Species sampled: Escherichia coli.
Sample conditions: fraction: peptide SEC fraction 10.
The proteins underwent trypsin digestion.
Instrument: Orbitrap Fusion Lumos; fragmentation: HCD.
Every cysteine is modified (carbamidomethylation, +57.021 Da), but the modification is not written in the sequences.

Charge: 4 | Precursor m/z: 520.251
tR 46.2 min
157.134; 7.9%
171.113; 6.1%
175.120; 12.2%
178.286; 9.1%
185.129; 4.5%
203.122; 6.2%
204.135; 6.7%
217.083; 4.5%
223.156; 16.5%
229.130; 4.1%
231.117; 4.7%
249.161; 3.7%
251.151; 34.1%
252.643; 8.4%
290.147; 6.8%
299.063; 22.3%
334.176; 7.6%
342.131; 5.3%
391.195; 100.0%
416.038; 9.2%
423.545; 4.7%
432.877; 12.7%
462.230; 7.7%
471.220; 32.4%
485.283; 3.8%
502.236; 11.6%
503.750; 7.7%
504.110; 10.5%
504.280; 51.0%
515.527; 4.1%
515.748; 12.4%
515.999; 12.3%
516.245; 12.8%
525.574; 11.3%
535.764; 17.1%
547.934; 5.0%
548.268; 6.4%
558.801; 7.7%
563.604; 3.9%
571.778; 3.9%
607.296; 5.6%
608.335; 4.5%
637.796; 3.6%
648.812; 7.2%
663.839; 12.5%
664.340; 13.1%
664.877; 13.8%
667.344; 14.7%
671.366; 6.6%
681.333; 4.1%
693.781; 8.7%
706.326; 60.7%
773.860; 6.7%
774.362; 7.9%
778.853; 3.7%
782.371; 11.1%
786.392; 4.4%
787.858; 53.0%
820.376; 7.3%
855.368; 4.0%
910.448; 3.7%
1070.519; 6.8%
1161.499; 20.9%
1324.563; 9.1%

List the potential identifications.
HLPEATHHFPEDYITDR
Probability correct: 99%

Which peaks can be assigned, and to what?
175.120 → y1
290.147 → y2
391.195 → y3
504.280 → y4
252.643 → y4^2
667.344 → y5
334.176 → y5^2
782.371 → y6
251.151 → b2
786.392 → b7
462.230 → b8^2
1070.519 → b9
535.764 → b9^2
648.812 → b11^2
432.877 → b11^3
706.326 → b12^2
471.220 → b12^3
787.858 → b13^2
525.574 → b13^3
637.796 → y10-H2O^2
778.853 → b13-H2O^2
223.156 → a2
515.748 → prec-H2O^4
515.999 → prec-NH3^4
217.083 → internal TD
342.131 → internal PED
516.245 → prec-NH3^4 isotope

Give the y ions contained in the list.
y1, y2, y3, y4, y5 and y6.

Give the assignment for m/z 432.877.
The ion b11^3 accounts for m/z 432.877: the first 11 residues (HLPEATHHFPE), charge 3+.

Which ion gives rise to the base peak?
That peak, m/z 391.195, is y3: the last 3 residues (TDR), charge 1+.